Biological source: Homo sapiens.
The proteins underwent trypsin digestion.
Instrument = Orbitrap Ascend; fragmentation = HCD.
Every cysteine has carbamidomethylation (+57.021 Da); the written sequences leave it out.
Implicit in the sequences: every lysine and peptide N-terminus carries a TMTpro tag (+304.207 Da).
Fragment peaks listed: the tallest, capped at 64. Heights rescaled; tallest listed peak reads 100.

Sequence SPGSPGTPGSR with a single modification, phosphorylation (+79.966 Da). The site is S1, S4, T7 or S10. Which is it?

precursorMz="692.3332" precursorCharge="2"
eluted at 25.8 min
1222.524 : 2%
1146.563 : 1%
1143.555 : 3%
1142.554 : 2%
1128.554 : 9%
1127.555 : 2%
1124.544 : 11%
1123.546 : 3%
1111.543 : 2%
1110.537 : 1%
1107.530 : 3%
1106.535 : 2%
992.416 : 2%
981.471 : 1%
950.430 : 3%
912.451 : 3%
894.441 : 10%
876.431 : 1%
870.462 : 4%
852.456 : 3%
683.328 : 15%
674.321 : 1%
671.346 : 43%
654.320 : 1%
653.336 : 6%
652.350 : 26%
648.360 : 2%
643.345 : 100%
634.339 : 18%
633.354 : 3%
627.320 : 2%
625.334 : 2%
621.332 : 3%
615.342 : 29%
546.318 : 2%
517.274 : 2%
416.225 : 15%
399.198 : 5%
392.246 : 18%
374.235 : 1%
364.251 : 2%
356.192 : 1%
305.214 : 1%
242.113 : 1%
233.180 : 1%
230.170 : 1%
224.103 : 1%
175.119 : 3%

The modification is on S4: SPGS[Phospho]PGTPGSR. Placement on S4 fits b1 at 392.246, b3 at 546.318 and y10 at 992.416; placement on S1 does not. On the basis of y5 at 517.274 and y7 at 671.346, the site that fits is S4, not T7. There is a fit between y4 at 416.225, y5 at 517.274 and y7 at 671.346 and S4, and none between y4 at 416.225, y5 at 517.274 and y7 at 671.346 and S10.

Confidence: near certain, 99%
Assigned peaks: 175.119 (y1); 416.225 (y4); 517.274 (y5); 671.346 (y7); 992.416 (y10); 392.246 (b1); 546.318 (b3); 399.198 (y4-NH3); 653.336 (y7-H2O); 654.320 (y7-NH3); 894.441 (y10-H3PO4); 615.342 (b4-H3PO4); 870.462 (b7-H3PO4); 950.430 (b7-H2O); 364.251 (a1); 643.345 (precursor-H3PO4^2); 683.328 (precursor-H2O^2); 224.103 (internal-PGS-H2O); 242.113 (internal-PGS); 305.214 (whole tag)